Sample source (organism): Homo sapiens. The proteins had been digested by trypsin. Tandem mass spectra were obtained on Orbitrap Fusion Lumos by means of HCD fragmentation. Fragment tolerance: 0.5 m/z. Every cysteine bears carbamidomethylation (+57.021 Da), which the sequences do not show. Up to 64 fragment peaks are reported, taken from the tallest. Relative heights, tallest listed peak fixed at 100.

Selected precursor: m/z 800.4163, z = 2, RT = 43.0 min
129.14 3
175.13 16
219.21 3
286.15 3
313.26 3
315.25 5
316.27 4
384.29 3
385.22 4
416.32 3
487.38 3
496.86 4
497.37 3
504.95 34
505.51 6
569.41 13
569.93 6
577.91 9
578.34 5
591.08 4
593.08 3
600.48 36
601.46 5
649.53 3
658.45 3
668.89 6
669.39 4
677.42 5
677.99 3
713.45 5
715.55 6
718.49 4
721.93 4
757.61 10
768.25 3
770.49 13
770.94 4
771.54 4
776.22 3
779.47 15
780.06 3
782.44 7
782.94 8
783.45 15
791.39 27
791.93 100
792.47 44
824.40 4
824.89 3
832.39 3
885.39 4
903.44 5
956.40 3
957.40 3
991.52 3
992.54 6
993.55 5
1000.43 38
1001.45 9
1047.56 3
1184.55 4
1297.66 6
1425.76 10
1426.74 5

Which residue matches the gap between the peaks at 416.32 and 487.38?
With a residue mass of 71.04, alanine (A) matches the gap of 71.06.

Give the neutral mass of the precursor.
1598.818 Da = 2 × (m/z − 1.00728).

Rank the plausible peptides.
1. FVSEEHRDLALQR, probability 99%

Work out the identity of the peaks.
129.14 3 ?
175.13 16 y1
219.21 3 a2
286.15 3 y2-NH3
313.26 3 ?
315.25 5 ?
316.27 4 ?
384.29 3 ?
385.22 4 ?
416.32 3 y3
487.38 3 y4
496.86 4 ?
497.37 3 ?
504.95 34 y8 2+
505.51 6 ?
569.41 13 y9 2+
569.93 6 ?
577.91 9 ?
578.34 5 ?
591.08 4 ?
593.08 3 ?
600.48 36 y5
601.46 5 y5 iso1
649.53 3 ?
658.45 3 ?
668.89 6 ?
669.39 4 ?
677.42 5 y11 2+
677.99 3 ?
713.45 5 ?
715.55 6 y6
718.49 4 ?
721.93 4 ?
757.61 10 ?
768.25 3 ?
770.49 13 ?
770.94 4 ?
771.54 4 ?
776.22 3 ?
779.47 15 ?
780.06 3 ?
782.44 7 ?
782.94 8 ?
783.45 15 ?
791.39 27 precursor-H2O 2+
791.93 100 ?
792.47 44 ?
824.40 4 ?
824.89 3 ?
832.39 3 ?
885.39 4 b7
903.44 5 ?
956.40 3 ?
957.40 3 ?
991.52 3 y8-NH3
992.54 6 ?
993.55 5 ?
1000.43 38 b8
1001.45 9 b8 iso1
1047.56 3 ?
1184.55 4 b10
1297.66 6 b11
1425.76 10 b12
1426.74 5 b12 iso1

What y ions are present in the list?
y1, y3, y4, y5, y6, y8, y9 and y11.